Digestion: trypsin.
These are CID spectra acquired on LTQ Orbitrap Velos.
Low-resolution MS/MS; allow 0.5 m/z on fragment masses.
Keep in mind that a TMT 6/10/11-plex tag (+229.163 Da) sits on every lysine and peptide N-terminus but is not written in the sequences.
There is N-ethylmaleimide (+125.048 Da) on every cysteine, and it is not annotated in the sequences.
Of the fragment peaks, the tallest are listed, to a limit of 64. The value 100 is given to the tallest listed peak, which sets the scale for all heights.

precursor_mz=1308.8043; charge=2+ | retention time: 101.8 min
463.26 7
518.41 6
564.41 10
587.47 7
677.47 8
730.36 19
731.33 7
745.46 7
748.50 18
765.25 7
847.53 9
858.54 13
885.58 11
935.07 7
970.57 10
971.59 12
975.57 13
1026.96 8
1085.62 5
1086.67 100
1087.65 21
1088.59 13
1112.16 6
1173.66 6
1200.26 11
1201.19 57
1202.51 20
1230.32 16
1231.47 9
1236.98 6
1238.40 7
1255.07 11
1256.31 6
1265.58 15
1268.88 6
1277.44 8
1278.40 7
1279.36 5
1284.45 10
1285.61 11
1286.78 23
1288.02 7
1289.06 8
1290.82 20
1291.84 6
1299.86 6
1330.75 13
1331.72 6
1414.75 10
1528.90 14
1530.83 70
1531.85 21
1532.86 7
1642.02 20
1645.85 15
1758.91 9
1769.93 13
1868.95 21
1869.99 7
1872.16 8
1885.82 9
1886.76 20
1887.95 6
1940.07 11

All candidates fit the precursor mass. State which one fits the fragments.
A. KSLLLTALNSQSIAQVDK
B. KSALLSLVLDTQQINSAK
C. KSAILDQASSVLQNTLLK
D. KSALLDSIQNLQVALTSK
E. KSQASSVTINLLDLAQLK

D - KSALLDSIQNLQVALTSK.

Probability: 0.99
Peak assignments:
463.26  y2
564.41  y3
587.47  b1
677.47  y4
730.36  y5-H2O
745.46  b3
748.50  y5
847.53  y6
858.54  b4
885.58  b12++
935.07  b13++
970.57  b14++
971.59  b5
975.57  y7
1086.67  b6
1087.65  b6 13C
1173.66  b7
1268.88  b8-H2O
1286.78  b8
1299.86  prec-H2O++
1330.75  y10
1331.72  y10 13C
1414.75  b9
1528.90  b10
1530.83  y12
1531.85  y12 13C
1642.02  b11
1645.85  y13
1758.91  y14
1769.93  b12
1868.95  b13
1869.99  b13 13C
1872.16  y15
1940.07  b14